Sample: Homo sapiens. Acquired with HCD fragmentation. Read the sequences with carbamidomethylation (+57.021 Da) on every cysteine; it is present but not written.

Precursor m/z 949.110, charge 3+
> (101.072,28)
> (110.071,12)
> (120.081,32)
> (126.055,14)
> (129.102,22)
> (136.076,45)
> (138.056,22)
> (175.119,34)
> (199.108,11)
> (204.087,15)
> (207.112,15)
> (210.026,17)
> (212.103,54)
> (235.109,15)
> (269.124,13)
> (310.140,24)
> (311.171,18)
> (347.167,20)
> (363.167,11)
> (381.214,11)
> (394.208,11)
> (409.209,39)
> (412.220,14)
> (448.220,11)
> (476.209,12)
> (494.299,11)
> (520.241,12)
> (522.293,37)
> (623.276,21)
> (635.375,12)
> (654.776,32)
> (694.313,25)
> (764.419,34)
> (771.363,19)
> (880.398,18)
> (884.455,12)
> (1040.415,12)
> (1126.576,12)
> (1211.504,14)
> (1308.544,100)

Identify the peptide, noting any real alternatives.
YAQPPDVILEPNVTPGNCWAFEGDR
Chance of being right: 0.99

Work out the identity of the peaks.
mz,ion
101.072,imm Q
120.081,imm F
136.076,imm Y
175.119,y1
199.108,internal TP
207.112,a2
212.103,internal PN
235.109,b2
269.124,internal PGN
310.140,internal PPD
311.171,internal PNV
347.167,y3
363.167,b3
394.208,internal AQPP
409.209,internal PPDV
412.220,internal PNVT
476.209,y4
522.293,internal PPDVI
623.276,y5
635.375,internal PPDVIL
654.776,y11^2+
694.313,y6
771.363,b7
880.398,y7
884.455,b8
1040.415,y8
1126.576,b10
1211.504,y10
1308.544,y11

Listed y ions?
y1, y3, y4, y5, y6, y7, y8, y10 and y11.

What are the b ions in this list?
b2, b3, b7, b8 and b10.

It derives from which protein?
SUN domain-containing protein 5 (SUN5, Q8TC36), residues 234 to 258.

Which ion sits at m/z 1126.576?
Peak m/z 1126.576 -> b10: the first 10 residues (YAQPPDVILE), charge 1+.